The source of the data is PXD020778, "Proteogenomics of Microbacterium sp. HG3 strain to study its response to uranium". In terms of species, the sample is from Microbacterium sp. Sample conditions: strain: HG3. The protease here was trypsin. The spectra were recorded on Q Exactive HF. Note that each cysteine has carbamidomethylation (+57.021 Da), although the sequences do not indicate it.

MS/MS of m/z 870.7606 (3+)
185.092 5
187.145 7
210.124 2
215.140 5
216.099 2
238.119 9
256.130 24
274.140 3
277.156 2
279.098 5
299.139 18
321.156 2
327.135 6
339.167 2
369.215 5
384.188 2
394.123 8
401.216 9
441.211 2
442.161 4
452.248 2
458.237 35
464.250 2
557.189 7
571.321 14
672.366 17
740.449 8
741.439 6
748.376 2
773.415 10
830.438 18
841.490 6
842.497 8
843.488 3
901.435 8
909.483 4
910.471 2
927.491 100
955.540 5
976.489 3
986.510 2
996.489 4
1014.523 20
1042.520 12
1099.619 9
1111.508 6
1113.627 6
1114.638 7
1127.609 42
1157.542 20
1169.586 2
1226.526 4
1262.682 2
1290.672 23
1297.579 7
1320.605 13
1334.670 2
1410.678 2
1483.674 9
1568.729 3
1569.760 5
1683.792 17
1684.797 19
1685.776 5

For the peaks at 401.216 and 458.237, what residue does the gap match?
Peak-to-peak difference 57.021; matches glycine (G), residue mass 57.021.

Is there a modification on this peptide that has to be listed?
No, there is none to report.

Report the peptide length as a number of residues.
24 residues long.

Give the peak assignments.
- y3 +PER, 401.216
- y4 +G, 458.237
- y5 +L, 571.321
- y6 +T, 672.366
- y7 +T, 773.415
- y8 +G, 830.438
- y9 +P, 927.491
- y9(2+), 464.250
- y10 +D, 1042.520
- y11 +D, 1157.542
- y12 +Y, 1320.605
- y13 +Y, 1483.674
- b3 +ATT, 274.140
- b9, 901.435
- b10 +L, 1014.523
- b11 +I, 1127.609
- b12 +Y, 1290.672
- b15 +YDD, 1683.792
- y3-NH3, 384.188
- y4-NH3, 441.211
- y5-H2O(2+), 277.156
- y9-H2O, 909.483
- y9-NH3, 910.471
- b3-H2O, 256.130
- b4-H2O, 369.215
- a11, 1099.619
- a12, 1262.682
- int TL-CO, 187.145
- int TL, 215.140
- int YD, 279.098
- int YY-CO, 299.139
- int YY, 327.135
- int YDD, 394.123
- int YYD, 442.161
- int YYDD, 557.189
- b15 isotope, 1684.797

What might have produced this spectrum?
ATTLADGRDLIYYDDPGTTLGPER
How sure: 0.99
Close rivals: none